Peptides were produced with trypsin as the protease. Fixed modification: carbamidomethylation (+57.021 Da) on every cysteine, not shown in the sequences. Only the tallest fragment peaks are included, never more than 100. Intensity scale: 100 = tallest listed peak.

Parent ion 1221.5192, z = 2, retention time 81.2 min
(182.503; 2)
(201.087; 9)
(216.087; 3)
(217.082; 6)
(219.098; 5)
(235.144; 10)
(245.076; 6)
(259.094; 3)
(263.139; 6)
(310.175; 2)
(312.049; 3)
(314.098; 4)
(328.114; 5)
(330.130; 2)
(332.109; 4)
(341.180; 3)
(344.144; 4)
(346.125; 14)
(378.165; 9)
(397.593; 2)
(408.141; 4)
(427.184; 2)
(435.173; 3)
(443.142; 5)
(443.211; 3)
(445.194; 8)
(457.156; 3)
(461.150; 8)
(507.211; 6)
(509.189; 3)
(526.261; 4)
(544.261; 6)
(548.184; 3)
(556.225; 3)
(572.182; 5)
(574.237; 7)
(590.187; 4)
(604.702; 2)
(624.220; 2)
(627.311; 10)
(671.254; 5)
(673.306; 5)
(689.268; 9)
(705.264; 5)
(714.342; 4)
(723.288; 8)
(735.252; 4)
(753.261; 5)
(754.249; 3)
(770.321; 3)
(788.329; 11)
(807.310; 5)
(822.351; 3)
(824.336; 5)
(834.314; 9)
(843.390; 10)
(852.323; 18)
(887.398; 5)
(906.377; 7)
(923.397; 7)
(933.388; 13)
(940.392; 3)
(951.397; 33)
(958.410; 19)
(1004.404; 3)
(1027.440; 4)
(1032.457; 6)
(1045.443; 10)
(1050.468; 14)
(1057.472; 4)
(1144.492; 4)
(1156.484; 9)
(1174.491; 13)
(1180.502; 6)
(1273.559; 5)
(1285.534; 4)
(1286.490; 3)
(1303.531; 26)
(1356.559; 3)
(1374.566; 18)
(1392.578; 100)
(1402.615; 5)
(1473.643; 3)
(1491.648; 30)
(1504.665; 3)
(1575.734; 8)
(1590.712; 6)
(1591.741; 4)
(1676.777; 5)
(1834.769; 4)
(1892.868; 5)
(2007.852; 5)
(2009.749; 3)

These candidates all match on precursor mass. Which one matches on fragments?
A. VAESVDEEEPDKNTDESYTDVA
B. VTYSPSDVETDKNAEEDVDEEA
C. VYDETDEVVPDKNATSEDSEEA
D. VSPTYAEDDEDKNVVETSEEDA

(C)
Matches among the b and y ions: 0 for A, 1 for B, 19 for C and 1 for D.

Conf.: 99%
Annotation: y2-H2O at 201.087; TD internal at 217.082; y2 at 219.098; a2 at 235.144; DE internal at 245.076; EE internal at 259.094; b2 at 263.139; SED-H2O internal at 314.098; DET-H2O internal at 328.114; y3-H2O at 330.130; SED internal at 332.109; PDK internal at 341.180; DEV internal at 344.144; DET internal at 346.125; b3 at 378.165; YDE internal at 408.141; y4 at 435.173; DEVV internal at 443.211; TDEV internal at 445.194; DETD internal at 461.150; b4 at 507.211; YDET internal at 509.189; PDKNA internal at 526.261; PDKNAT internal at 627.311; b6-H2O at 705.264; b6 at 723.288; a7 at 824.336; b7-H2O at 834.314; b7 at 852.323; a8 at 923.397; b8-H2O at 933.388; b8 at 951.397; b9-H2O at 1032.457; b9 at 1050.468; y11 at 1180.502; y13-H2O at 1374.566; y13 at 1392.578; y14-H2O at 1473.643; y14 at 1491.648; b13 at 1504.665; b14 at 1575.734; y15 at 1590.712; b15 at 1676.777; y17 at 1834.769; b17 at 1892.868; b18 at 2007.852